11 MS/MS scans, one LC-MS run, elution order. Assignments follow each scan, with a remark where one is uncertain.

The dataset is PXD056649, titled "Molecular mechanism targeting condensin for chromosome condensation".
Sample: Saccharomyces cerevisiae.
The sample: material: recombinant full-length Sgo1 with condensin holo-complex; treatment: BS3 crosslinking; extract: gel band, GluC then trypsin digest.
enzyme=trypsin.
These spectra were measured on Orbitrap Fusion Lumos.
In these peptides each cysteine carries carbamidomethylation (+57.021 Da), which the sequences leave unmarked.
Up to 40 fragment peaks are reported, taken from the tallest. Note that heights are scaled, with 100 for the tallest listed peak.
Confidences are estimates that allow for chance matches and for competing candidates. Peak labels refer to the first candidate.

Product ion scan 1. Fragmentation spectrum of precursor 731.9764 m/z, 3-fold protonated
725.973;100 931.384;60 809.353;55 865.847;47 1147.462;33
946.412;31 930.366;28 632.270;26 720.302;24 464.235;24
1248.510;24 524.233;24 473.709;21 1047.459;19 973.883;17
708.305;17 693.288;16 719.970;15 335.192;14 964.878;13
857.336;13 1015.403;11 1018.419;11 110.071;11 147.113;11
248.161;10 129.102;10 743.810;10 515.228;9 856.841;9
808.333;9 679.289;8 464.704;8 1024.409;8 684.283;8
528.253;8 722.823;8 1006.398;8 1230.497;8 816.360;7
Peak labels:
y1	147.11
y2	248.16
y3	335.19
y4	464.24
y6	708.31
y7	809.35
y8	946.41
y8^2	473.71
y9	1047.46
y9^2	524.23
y11^2	632.27
b4	528.25
b7	816.36
b8	931.38
b9	1018.42
b10	1147.46
b11	1248.51
b12^2	693.29
b13^2	743.81
b14^2	808.33
b15^2	865.85
b16^2	930.37
b17^2	973.88
b18^2	1024.41
y1-18	129.10
y8-18^2	464.70
y9-18^2	515.23
b11-18	1230.50
b12-18^2	684.28
b15-18^2	856.84
b15-17^2	857.34
b17-18^2	964.88
b18-18^2	1015.40
p-18^3	725.97
H immonium	110.07
Putative IDs:
1. NREQSSNDSETHTEDESTK (98%)
Precursor mass error: +0.9 ppm; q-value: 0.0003

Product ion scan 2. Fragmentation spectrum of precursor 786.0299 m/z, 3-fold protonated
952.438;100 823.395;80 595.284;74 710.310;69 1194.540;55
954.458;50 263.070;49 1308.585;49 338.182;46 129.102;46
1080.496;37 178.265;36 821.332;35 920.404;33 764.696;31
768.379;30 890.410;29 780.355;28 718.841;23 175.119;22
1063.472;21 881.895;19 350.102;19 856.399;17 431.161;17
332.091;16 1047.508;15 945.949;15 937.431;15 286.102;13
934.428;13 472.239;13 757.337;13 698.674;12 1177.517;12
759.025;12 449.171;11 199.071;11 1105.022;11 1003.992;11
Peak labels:
y1	175.12
y2	338.18
y4	595.28
y5	710.31
y6	823.40
y7	952.44
y8	1080.50
y9	1194.54
y10	1308.59
y11^2	718.84
y12^2	768.38
y14^2	890.41
y15^2	954.46
y16^2	1003.99
y17^2	1047.51
y17^3	698.67
y18^2	1105.02
b2	263.07
b3	350.10
b4	449.17
b7	821.33
b8	920.40
y7-18	934.43
y8-17	1063.47
y9-17	1177.52
y14-17^2	881.90
y15-17^2	945.95
b2-64	199.07
b3-64	286.10
b3-18	332.09
b4-18	431.16
b7-64	757.34
b8-64	856.40
p-64^3	764.70
p-17^3	780.36
internal VKED	472.24
Putative IDs:
1. M(ox)DSVKEDVKNNQELDQEYR (99%)
Precursor mass error: +1.3 ppm; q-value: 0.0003

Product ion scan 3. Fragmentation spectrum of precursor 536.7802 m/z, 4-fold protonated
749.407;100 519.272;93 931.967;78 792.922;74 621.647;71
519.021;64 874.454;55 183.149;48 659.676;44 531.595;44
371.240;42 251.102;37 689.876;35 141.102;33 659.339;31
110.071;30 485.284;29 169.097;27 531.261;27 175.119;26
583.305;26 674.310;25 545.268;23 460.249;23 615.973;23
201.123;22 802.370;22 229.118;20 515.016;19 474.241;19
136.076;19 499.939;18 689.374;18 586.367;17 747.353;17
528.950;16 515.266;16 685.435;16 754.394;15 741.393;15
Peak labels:
y1	175.12
y3	371.24
y4	485.28
y8^2	474.24
y13^2	749.41
y13^3	499.94
y14^2	792.92
y14^3	528.95
y15^2	874.45
y15^3	583.31
y16^2	931.97
y16^3	621.65
y17^3	659.34
y18^4	519.02
b2	169.10
a2	141.10
internal ID-28	201.12
internal ID	229.12
internal YS	251.10
H immonium	110.07
Y immonium	136.08
y18^4 iso1	519.27
y17^3 iso1	659.68
Putative IDs:
1. APIDYSPSRPLPNNHNPVR (99%)
Precursor mass error: -0.3 ppm; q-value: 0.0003

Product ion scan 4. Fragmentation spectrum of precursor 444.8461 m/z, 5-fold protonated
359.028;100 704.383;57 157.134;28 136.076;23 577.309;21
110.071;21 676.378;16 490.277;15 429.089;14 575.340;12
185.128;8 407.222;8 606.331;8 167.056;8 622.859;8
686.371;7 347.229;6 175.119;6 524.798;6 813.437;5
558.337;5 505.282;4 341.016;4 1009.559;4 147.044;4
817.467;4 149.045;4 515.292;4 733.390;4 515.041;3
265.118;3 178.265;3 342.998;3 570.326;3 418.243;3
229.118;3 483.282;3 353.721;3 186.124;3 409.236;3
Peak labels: -
Putative IDs: unidentified

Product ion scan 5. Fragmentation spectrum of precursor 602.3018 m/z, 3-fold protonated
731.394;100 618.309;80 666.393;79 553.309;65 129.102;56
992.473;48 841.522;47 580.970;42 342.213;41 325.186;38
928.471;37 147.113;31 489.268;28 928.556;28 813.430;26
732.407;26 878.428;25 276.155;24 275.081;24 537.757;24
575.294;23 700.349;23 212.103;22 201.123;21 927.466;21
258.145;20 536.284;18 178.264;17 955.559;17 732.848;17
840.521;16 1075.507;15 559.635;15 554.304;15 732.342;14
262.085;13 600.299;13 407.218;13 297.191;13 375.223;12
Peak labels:
y1	147.11
y2	276.16
y3	375.22
y4	489.27
y5	618.31
y6	731.39
y7	878.43
y8	992.47
y12^2	732.34
b3	342.21
b5	553.31
b6	666.39
b7	813.43
b7^2	407.22
b8	927.47
b9^2	537.76
y1-18	129.10
y2-18	258.15
y5-18	600.30
y8-64	928.47
y9-64	1075.51
y12-64^2	700.35
b3-17	325.19
b5-17	536.28
p-64^3	580.97
internal NP	212.10
internal M(ox)N	262.09
y12^2 iso1	732.85
Putative IDs:
1. KVNPNIM(ox)NM(ox)IENVEK (99%)
Precursor mass error: -1.3 ppm; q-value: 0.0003

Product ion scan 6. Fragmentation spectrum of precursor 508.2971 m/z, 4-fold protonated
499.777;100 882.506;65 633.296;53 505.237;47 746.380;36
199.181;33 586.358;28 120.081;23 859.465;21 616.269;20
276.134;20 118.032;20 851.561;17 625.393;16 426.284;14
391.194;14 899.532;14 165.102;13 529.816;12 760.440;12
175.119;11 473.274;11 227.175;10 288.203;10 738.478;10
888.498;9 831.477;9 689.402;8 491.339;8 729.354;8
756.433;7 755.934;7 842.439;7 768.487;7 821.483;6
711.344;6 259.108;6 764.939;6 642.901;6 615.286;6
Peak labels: -
Putative IDs: no reliable match

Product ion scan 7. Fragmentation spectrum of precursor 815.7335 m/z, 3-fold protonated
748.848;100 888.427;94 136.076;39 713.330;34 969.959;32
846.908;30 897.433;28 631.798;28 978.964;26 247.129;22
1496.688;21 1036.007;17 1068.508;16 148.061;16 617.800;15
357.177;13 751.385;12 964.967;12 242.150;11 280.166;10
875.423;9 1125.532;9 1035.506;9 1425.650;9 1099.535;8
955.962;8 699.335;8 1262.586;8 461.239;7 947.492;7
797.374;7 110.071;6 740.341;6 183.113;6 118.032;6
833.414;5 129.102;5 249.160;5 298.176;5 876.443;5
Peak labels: -
Putative IDs: not identified

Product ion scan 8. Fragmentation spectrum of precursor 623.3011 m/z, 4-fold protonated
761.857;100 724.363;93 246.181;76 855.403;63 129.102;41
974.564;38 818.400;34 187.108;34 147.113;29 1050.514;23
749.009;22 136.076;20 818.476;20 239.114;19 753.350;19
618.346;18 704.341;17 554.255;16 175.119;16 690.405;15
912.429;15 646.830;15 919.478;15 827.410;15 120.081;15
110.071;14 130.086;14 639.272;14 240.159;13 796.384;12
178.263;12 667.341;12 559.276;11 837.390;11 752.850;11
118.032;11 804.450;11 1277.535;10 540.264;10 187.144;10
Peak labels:
y1	147.11
y2	246.18
y5	618.35
y7	804.45
y8	919.48
y9	1050.51
y11^2	646.83
y12^2	704.34
y13^2	761.86
y14^2	818.40
y16^2	912.43
b5	554.26
b6	667.34
b7	724.36
b8	855.40
b20^3	749.01
y1-18	129.10
y1-17	130.09
y13-18^2	752.85
y13-17^2	753.35
b8-18	837.39
a2	187.11
a8	827.41
internal TH	239.11
H immonium	110.07
Putative IDs:
1. DVTHTLGMLDDNKMDSVKEDVK (99%)
Precursor mass error: -1.0 ppm; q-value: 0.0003

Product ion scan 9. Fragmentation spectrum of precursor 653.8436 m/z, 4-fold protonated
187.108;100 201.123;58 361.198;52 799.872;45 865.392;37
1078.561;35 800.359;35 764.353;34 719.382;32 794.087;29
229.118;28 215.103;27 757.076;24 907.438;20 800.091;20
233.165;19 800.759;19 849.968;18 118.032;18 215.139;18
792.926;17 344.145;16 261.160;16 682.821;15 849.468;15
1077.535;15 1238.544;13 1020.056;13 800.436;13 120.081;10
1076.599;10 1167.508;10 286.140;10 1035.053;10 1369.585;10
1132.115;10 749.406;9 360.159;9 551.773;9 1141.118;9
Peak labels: -
Putative IDs: unidentified

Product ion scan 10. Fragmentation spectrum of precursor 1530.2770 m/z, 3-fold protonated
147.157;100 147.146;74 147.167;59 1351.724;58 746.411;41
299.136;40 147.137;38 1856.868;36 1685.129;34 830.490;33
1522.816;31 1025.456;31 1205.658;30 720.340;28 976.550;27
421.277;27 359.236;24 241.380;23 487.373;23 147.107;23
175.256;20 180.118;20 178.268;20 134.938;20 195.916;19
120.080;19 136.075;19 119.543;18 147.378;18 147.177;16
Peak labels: -
Putative IDs: unassigned

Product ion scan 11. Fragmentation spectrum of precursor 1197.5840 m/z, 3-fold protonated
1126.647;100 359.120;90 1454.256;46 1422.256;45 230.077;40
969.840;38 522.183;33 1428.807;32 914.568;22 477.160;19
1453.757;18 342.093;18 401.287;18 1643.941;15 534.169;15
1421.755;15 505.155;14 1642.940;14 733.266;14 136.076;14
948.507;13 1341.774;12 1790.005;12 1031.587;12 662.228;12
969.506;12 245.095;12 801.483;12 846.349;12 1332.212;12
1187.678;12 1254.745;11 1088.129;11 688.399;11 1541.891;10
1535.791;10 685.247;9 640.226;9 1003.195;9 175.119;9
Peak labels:
y1	175.12
y3	401.29
y6	688.40
y7	801.48
y8	914.57
y10	1126.65
y11	1254.75
y12	1341.77
y13	1428.81
y14	1541.89
y15	1642.94
y16	1790.01
y26^2	1453.76
b2	230.08
b3	359.12
b4	522.18
b5	685.25
y26-64^2	1421.76
b3-17	342.09
b4-17	505.16
internal PM(ox)	245.10
internal PM(ox)CE	534.17
internal PM(ox)CEQ	662.23
internal PM(ox)CEQA	733.27
Y immonium	136.08
y26-64^2 iso1	1422.26
y26^2 iso1	1454.26
y15 iso1	1643.94
Putative IDs:
1. DNEYYPM(ox)CEQALSALFTISSKPDILATDLIR (98%)
Precursor mass error: -0.5 ppm; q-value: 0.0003